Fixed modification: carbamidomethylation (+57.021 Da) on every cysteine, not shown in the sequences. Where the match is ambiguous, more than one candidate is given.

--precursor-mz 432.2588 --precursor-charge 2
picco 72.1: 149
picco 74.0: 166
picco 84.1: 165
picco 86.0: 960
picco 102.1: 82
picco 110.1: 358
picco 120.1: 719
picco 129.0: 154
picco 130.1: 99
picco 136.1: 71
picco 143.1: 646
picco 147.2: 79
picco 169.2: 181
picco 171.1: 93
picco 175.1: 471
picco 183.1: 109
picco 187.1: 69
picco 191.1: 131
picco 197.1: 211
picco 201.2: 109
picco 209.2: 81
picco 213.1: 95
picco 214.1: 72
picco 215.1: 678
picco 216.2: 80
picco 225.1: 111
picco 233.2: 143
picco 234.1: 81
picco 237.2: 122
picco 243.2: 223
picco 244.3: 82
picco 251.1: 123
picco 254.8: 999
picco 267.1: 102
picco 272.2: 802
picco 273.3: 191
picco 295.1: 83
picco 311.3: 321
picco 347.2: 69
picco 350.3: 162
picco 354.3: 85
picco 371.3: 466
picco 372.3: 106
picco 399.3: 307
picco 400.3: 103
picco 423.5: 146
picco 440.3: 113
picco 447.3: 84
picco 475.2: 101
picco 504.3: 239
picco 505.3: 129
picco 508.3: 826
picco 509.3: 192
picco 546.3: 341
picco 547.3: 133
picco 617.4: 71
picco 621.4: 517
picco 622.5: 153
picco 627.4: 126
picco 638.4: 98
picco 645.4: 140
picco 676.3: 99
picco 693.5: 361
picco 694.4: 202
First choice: EIIHVPR, very strong
Formula: C39H66N12O10; Theoretical neutral mass: 862.5025 Da; Mass error: +0.6 ppm; Share of listed intensity explained: 52%; Protein match: Uncharacterized protein (TGME49_272520, S8F506); Protein's organism: Toxoplasma gondii; Neutral mass: 862.503 Da; Residues the ladder does not order: E1-I2
Marked peaks:
picco 72.1: 149 = imm(V)
picco 74.0: 166 = unknown
picco 84.1: 165 = unknown
picco 86.0: 960 = imm(L/I)
picco 102.1: 82 = a1+
picco 110.1: 358 = imm(H)
picco 120.1: 719 = unknown
picco 129.0: 154 = unknown
picco 130.1: 99 = unknown
picco 136.1: 71 = unknown
picco 143.1: 646 = unknown
picco 147.2: 79 = unknown
picco 169.2: 181 = unknown
picco 171.1: 93 = unknown
picco 175.1: 471 = y1+
picco 183.1: 109 = unknown
picco 187.1: 69 = unknown
picco 191.1: 131 = unknown
picco 197.1: 211 = unknown
picco 201.2: 109 = unknown
picco 209.2: 81 = unknown
picco 213.1: 95 = unknown
picco 214.1: 72 = unknown
picco 215.1: 678 = a2+
picco 216.2: 80 = unknown
picco 225.1: 111 = b2-H2O+
picco 233.2: 143 = unknown
picco 234.1: 81 = unknown
picco 237.2: 122 = unknown
picco 243.2: 223 = b2+
picco 244.3: 82 = unknown
picco 251.1: 123 = unknown
picco 254.8: 999 = y4++
picco 267.1: 102 = unknown
picco 272.2: 802 = y2+
picco 273.3: 191 = unknown
picco 295.1: 83 = unknown
picco 311.3: 321 = y5++
picco 347.2: 69 = unknown
picco 350.3: 162 = unknown
picco 354.3: 85 = y3-NH3+
picco 371.3: 466 = y3+
picco 372.3: 106 = y3+ 13C
picco 399.3: 307 = unknown
picco 400.3: 103 = unknown
picco 423.5: 146 = parent-H2O++
picco 440.3: 113 = unknown
picco 447.3: 84 = unknown
picco 475.2: 101 = b4-H2O+
picco 504.3: 239 = unknown
picco 505.3: 129 = unknown
picco 508.3: 826 = y4+
picco 509.3: 192 = y4+ 13C
picco 546.3: 341 = unknown
picco 547.3: 133 = unknown
picco 617.4: 71 = unknown
picco 621.4: 517 = y5+
picco 622.5: 153 = y5+ 13C
picco 627.4: 126 = unknown
picco 638.4: 98 = unknown
picco 645.4: 140 = unknown
picco 676.3: 99 = unknown
picco 693.5: 361 = unknown
picco 694.4: 202 = unknown

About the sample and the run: The sample material stems from Toxoplasma gondii. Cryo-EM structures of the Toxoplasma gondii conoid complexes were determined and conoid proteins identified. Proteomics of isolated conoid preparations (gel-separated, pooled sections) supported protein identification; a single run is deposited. Proteins were digested with trypsin. For these measurements the instrument was Orbitrap Eclipse. Expect fragment mass errors of up to 0.5 m/z.